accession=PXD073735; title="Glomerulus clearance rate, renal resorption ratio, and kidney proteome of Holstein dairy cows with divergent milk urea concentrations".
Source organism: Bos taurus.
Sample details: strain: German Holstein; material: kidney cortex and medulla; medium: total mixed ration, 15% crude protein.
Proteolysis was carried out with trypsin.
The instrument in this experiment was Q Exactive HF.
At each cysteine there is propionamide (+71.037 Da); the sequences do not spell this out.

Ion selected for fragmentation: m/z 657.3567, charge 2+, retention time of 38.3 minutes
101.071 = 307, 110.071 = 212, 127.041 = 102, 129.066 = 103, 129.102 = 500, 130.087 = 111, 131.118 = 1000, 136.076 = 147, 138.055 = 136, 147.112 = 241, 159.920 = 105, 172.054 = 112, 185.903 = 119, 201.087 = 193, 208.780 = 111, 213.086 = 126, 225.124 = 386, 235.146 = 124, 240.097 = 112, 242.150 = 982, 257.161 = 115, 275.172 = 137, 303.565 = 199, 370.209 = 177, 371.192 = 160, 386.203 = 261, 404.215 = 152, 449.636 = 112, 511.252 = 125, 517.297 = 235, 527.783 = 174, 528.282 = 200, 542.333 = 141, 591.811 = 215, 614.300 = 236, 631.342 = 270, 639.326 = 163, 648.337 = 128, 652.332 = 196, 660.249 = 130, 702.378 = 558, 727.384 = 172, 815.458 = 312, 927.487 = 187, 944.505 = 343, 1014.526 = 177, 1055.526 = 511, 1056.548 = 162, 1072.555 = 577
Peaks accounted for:
- Q immonium, 101.071
- y1-H2O, 129.102
- y1-NH3, 130.087
- y1, 147.112
- b2-NH3, 225.124
- b2, 242.150
- y2-H2O, 257.161
- y2, 275.172
- b3, 370.209
- int. QEL, 371.192
- y3-H2O, 386.203
- y3, 404.215
- y4, 517.297
- y9-H2O(2+), 527.783
- y9-H2O(2+) iso1, 528.282
- y10-H2O(2+), 591.811
- y5, 631.342
- y6, 702.378
- y7, 815.458
- y8-NH3, 927.487
- y8, 944.505
- y9-NH3, 1055.526
- y9, 1072.555
Proposed peptides:
1. LQQELANIEQK	confident, 99%
PTMs: none; Theoretical neutral mass: 1312.6987 Da; Precursor mass error: +0.1 ppm; Intensity explained: 60%; Bond coverage: 9 of 10; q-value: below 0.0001; Protein: A-kinase anchoring protein 9 (AKAP9, A0A3Q1MK49); Position in protein: 2501-2511; Organism: Bos taurus; Precursor neutral mass: 1312.699 Da; Stretches of unproven order: L1-Q2